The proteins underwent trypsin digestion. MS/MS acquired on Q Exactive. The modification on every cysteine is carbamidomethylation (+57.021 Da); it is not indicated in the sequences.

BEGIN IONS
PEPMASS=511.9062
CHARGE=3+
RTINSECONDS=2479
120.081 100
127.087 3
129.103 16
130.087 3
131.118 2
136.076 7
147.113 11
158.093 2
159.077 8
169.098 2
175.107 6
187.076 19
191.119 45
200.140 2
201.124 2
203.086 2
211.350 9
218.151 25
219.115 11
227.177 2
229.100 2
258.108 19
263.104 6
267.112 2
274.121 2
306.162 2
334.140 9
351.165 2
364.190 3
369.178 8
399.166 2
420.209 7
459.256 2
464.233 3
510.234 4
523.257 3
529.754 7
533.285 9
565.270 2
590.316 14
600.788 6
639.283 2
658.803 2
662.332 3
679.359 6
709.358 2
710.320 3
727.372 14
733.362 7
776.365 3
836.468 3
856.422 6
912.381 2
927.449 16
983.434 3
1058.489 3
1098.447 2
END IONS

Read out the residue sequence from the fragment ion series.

Precursor m/z 511.9062, charge 3+, neutral mass 1532.697 Da.

Series: y; read from: C-terminus; start: water plus a proton (19.018):
y1 147.113: +128.095 = K
y2 218.151: +71.038 = A
y4 420.209: +202.058 = possibly A + M, or D + S
y5 533.285: +113.076 = L/I
y6 590.316: +57.031 = G
y7 727.372: +137.056 = H
y8 856.422: +129.050 = E
y9 927.449: +71.027 = A
y10 1058.489: +131.040 = M
End of the y ladder to MH+: 475.22 = a stretch of undetermined residues

b ions: N-terminus first, starting mass one proton (1.007):
b2 219.115: +218.108 = possibly A + F
b3 334.140: +115.025 = D

Across the two ladders, b 334.140 to the complement of y 1058.489: 142.08 = possibly A + A

From these steps alone: [218.108 Da]D[142.08 Da]MAEHGL[202.058 Da]AK. Any L could be I.

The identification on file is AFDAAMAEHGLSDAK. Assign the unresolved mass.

218.108 Da is AF, whose residues add up to 218.106.
142.08 Da is AA, whose residues add up to 142.074.
202.058 Da is SD, whose residues add up to 202.059.
The whole peptide comes to 1532.693 Da, against 1532.697 measured.

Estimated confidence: 99%
Peak annotations:
147.113 y1
218.151 y2
420.209 y4
533.285 y5
590.316 y6
727.372 y7
364.190 y7(2+)
856.422 y8
927.449 y9
464.233 y9(2+)
1058.489 y10
529.754 y10(2+)
565.270 y11(2+)
600.788 y12(2+)
219.115 b2
334.140 b3
129.103 y1-18
130.087 y1-17
200.140 y2-18
201.124 y2-17
709.358 y7-18
191.119 a2
203.086 internal-AM
258.108 internal-DAA
263.104 internal-FD
267.112 internal-EH
274.121 internal-AAM
120.081 imm F